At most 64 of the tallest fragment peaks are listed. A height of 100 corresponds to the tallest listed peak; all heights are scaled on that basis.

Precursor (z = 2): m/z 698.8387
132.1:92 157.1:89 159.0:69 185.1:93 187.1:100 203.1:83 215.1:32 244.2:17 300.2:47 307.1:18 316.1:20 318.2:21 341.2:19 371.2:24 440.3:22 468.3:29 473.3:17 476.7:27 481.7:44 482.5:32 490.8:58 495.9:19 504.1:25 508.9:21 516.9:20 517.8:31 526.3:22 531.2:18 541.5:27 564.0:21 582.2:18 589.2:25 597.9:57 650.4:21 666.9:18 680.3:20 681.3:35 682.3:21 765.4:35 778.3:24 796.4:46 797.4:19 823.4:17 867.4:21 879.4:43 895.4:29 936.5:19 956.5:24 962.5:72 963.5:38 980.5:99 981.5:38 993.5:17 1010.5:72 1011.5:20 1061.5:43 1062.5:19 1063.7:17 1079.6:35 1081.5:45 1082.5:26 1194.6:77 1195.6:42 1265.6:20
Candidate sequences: {"LADVNHDNTVDAL": "99%"}
Mods: none
Monoisotopic mass: 1395.6630 Da
Precursor mass error: -0.1 ppm
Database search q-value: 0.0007
Precursor neutral mass: 1395.663 Da
Peptide ends: one end was not made by the enzyme
Peaks accounted for: y1 = 132.1 | a2 = 157.1 | b2 = 185.1 | y2 = 203.1 | b3 = 300.2 | y3 = 318.2 | a4 = 371.2 | b8^2+ = 440.3 | b9^2+ or y9-18^2+ = 490.8 | b11^2+ or y11-18^2+ = 597.9 | b6 = 650.4 | b7 = 765.4 | y8-17 = 867.4 | b8 = 879.4 | b9 = 980.5 | b9 M+1 = 981.5 | b10-18 = 1061.5 | b10 = 1079.6 | b11 = 1194.6 | b11 M+1 = 1195.6 | b12 = 1265.6

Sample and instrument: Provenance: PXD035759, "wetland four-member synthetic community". Recorded for this sample: organism: Ruminiclostridium cellulolyticum + Desulfovibrio vulgaris + Methanospirillum hungatei + Methanosaeta concilii; strain: H10 + Hildenborough + JF-1 + GP6; material: cells (quad-culture cell pellet); medium: modified VM medium with 10 g/L cellulose. Protein cleavage by trypsin. Recorded with HCD fragmentation (instrument: LTQ Orbitrap Elite). Expect fragment mass errors of up to 0.5 m/z.